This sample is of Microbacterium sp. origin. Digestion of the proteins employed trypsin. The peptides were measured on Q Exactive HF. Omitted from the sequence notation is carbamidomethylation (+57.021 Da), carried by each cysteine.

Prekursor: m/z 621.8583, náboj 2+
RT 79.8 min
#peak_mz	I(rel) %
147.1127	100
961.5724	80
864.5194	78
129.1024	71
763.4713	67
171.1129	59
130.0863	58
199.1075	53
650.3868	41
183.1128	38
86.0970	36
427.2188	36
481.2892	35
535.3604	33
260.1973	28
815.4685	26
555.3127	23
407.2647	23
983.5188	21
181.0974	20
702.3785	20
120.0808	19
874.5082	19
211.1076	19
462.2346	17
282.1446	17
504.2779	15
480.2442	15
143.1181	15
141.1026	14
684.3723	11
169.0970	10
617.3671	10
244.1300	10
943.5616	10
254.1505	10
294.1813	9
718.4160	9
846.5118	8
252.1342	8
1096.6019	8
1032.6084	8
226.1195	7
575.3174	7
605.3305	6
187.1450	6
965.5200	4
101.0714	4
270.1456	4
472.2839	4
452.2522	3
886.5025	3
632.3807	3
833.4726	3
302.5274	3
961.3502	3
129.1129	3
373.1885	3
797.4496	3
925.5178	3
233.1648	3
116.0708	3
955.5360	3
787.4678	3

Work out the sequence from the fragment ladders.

Precursor at m/z 621.8583 and 2+, hence neutral mass 1241.702 Da.

With water plus a proton (19.018) as the starting point, the y ladder from the C-terminus reads:
y1 147.1127: +128.0949 = K
y2 260.1973: +113.0846 = L/I
y3 407.2647: +147.0674 = F
y4 535.3604: +128.0957 = K
y5 650.3868: +115.0264 = D
y6 763.4713: +113.0845 = L/I
y7 864.5194: +101.0481 = T
y8 961.5724: +97.0530 = P
y9 1032.6084: +71.0360 = A
Intact peptide (MH+) less the final y ion: 210.10 = an unread stretch

b series from the N-terminal end, starting value H+ (1.007):
b? 211.1076: +210.1003 = an unread stretch
b? 282.1446: +71.0370 = A
b? 480.2442: +198.0996 = a gap that may be P + T (this step gives no order)
b? 983.5188: +503.2746 = an unread stretch
b? 1096.6019: +113.0831 = L/I
Taking water and the last b ion from MH+ leaves 128.10 = K

These steps get as far as <210.1003>APTLDKFLK, leaving the gaps open. Any L could be I.

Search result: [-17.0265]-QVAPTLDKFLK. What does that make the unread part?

[-17.0265]-QV accounts for the 210.1003 gap (calc. 210.100).
Its calculated mass is 1241.702 Da, and the precursor gives 1241.702.

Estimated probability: 99%
Assignments:
ion	m/z
imm. L/I	86.0970
imm. Q	101.0714
imm. F	120.0808
y1-H2O	129.1024
y1-NH3	130.0863
internal AP-CO	141.1026
internal VA-CO	143.1181
y1	147.1127
internal AP	169.0970
internal VA	171.1129
internal PT-H2O	181.0974
a2	183.1128
internal PT	199.1075
b2	211.1076
internal DK	244.1300
internal APT-H2O	252.1342
a3	254.1505
y2	260.1973
internal APT	270.1456
b3	282.1446
y3	407.2647
internal PTLD	427.2188
a5	452.2522
b5-H2O	462.2346
y8-H2O²⁺	472.2839
b5	480.2442
y8²⁺	481.2892
internal LDKF	504.2779
y4	535.3604
internal PTLDK	555.3127
b6-H2O	575.3174
y5-H2O	632.3807
y5	650.3868
internal PTLDKF	702.3785
y6	763.4713
y7-H2O	846.5118
y7	864.5194
y8-H2O	943.5616
y8	961.5724
b9	983.5188
y9	1032.6084
b10	1096.6019